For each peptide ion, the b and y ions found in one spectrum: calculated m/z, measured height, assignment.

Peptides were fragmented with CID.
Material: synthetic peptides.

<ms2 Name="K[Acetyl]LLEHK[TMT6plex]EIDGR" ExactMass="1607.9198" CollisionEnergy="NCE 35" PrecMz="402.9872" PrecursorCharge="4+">
<MZ>175.1190 199.1441 230.6293 232.1404 284.1969 332.1949 340.8849 347.1674 361.8751 383.8992 397.2809 421.5938 442.5840 460.2514 473.7796 478.9433 480.2787 510.8238 526.3235 542.3090 575.3451 589.2940 606.8303</MZ>
<ab>3 2 11 19 6 18 16 13 22 14 1 8 100 36 19 2 60 10 9 11 8 13 4</ab>
<ann>"y1" "b3 2+" "y4 2+" "y2" "b2" "b5 2+" "b6 3+" "y3" "y7 3+" "b7 3+" "b3" "b8 3+" "y9 3+" "y4" "y6 2+" "b10 3+" "y10 3+" "b6 2+" "b4" "y7 2+" "b7 2+" "y5" "y8 2+"</ann>
</ms2>

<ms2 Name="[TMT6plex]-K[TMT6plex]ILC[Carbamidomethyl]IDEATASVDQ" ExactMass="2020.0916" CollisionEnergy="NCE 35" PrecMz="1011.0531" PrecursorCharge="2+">
<MZ>448.2038 519.2409 587.4281 620.2886 665.8939 691.3257 700.5121 701.4124 751.9363 787.4548 813.5963 820.3683 830.9708 880.5051 938.0185 973.6269 1086.7109 1201.7379 1330.7805 1401.8176 1502.8652 1573.9023 1660.9344</MZ>
<ab>2 1 8 3 23 1 8 39 31 44 13 2 35 5 100 6 9 26 11 17 7 8 3</ab>
<ann>"y4" "y5" "b1" "y6" "b7 2+" "y7" "b2" "b8 2+" "b9 2+" "b10 2+" "b3" "y8" "b11 2+" "b12 2+" "b13 2+" "b4" "b5" "b6" "b7" "b8" "b9" "b10" "b11"</ann>
</ms2>

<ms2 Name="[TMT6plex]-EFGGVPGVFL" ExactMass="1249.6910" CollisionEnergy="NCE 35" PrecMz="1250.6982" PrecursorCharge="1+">
<MZ>359.2128 506.2812 532.3130 563.3027 620.3242 719.3926 816.4453 873.4668 892.4927 972.5352 1119.6036</MZ>
<ab>2 6 5 11 37 100 2 10 1 38 25</ab>
<ann>"b1" "b2" "y5" "b3" "b4" "b5" "b6" "b7" "y9" "b8" "b9"</ann>
</ms2>

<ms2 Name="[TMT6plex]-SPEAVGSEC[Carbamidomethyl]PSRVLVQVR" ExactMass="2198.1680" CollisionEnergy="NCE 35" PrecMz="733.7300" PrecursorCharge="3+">
<MZ>274.1874 317.2022 357.2371 402.2459 478.8036 501.3144 527.3300 543.2976 607.3453 614.3347 671.8666 713.4031 715.3826 743.8615 770.4246 793.3958 828.9462 849.9377 857.4566 869.5679 893.4674 899.4720 941.9938 956.6000 963.5013 986.4992 1013.0355 1146.5299 1213.6833</MZ>
<ab>1 14 1 3 1 4 6 12 82 22 3 53 6 12 6 13 32 21 5 1 6 23 100 2 37 32 25 6 2</ab>
<ann>"y2" "b1" "y6 2+" "y3" "y8 2+" "y4" "y9 2+" "b3" "y10 2+" "b4" "y11 2+" "b5" "y12 2+" "b12 2+" "b6" "b13 2+" "y15 2+" "b14 2+" "b7" "y7" "y16 2+" "b15 2+" "y17 2+" "y8" "b16 2+" "b8" "b17 2+" "b9" "y10"</ann>
</ms2>

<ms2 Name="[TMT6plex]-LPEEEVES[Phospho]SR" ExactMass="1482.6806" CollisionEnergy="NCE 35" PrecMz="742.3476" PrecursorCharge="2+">
<MZ>262.1510 329.1338 343.2543 393.6551 429.1494 458.1764 558.1920 569.3496 571.2241 657.2604 698.3922 786.3029 827.4348 915.3455 926.5032 1044.3882 1055.5458 1141.4409 1309.5762</MZ>
<ab>40 3 78 23 18 18 11 61 23 31 76 3 45 100 15 64 30 49 13</ab>
<ann>"y2" "y5 2+" "b1" "y6 2+" "y3" "y7 2+" "y4" "b3" "y9 2+" "y5" "b4" "y6" "b5" "y7" "b6" "y8" "b7" "y9" "b9"</ann>
</ms2>

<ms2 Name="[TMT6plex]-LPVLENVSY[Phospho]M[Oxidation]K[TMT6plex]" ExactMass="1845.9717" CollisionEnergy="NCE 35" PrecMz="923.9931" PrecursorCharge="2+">
<MZ>343.2543 376.2757 440.3070 523.3112 539.3754 652.4595 654.8090 704.3433 752.8696 766.3408 781.5021 853.3728 895.5450 952.4412 994.6135 1066.4841 1081.6455 1195.5267 1308.6108 1324.6752 1407.6792 1471.7106 1504.7321</MZ>
<ab>66 15 5 6 30 29 3 29 41 11 43 34 72 11 28 35 10 7 27 6 13 7 100</ab>
<ann>"b1" "y1" "b2" "y2" "b3" "b4" "y8 2+" "y9 2+" "y10 2+" "y3" "b5" "y4" "b6" "y5" "b7" "y6" "b8" "y7" "y8" "b9" "y9" "b10" "y10"</ann>
</ms2>

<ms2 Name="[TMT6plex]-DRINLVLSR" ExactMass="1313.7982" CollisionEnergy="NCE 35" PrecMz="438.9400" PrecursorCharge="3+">
<MZ>131.5791 175.1190 237.6554 251.1528 262.1510 294.1974 307.6948 345.1971 351.2189 364.7163 375.2350 407.7609 421.2583 470.7925 474.3035 485.8115 501.2982 527.3345 570.8505 587.3875 614.3823 701.4304 728.4252 814.5145 841.5093 940.5778</MZ>
<ab>3 23 4 24 12 2 2 18 6 19 82 30 23 73 61 37 2 100 65 23 1 11 1 9 2 5</ab>
<ann>"y2 2+" "y1" "y4 2+" "b2 2+" "y2" "y5 2+" "b3 2+" "b1" "y6 2+" "b4 2+" "y3" "y7 2+" "b5 2+" "b6 2+" "y4" "y8 2+" "b2" "b7 2+" "b8 2+" "y5" "b3" "y6" "b4" "y7" "b5" "b6"</ann>
</ms2>

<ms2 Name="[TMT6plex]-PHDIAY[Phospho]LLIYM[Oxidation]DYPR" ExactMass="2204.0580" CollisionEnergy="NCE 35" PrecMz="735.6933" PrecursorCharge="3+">
<MZ>272.1717 290.1581 346.7001 349.1523 382.2186 430.6840 435.2350 464.2819 487.2260 503.7335 543.7681 550.2620 560.2755 579.3088 600.3101 616.8175 673.3596 692.3929 697.2974 721.8250 754.8912 757.3435 763.4300 813.8855 828.4089 860.3607 871.3990 885.9224 939.9285 967.4540 973.4448 1006.4597 1015.9805 1086.5288 1119.5437 1199.6129 1232.6278 1345.7119 1508.7751</MZ>
<ab>24 2 3 1 4 7 12 2 10 77 9 15 100 8 12 59 52 16 36 43 15 4 5 5 18 75 5 38 3 76 50 5 7 10 6 4 8 8 1</ab>
<ann>"y2" "b3 2+" "b4 2+" "y5 2+" "b5 2+" "y6 2+" "y3" "b2" "y7 2+" "b6 2+" "y8 2+" "y4" "b7 2+" "b3" "y9 2+" "b8 2+" "b9 2+" "b4" "y5" "y10 2+" "b10 2+" "y11 2+" "b5" "y12 2+" "b11 2+" "y6" "y13 2+" "b12 2+" "y14 2+" "b13 2+" "y7" "b6" "b14 2+" "y8" "b7" "y9" "b8" "b9" "b10"</ann>
</ms2>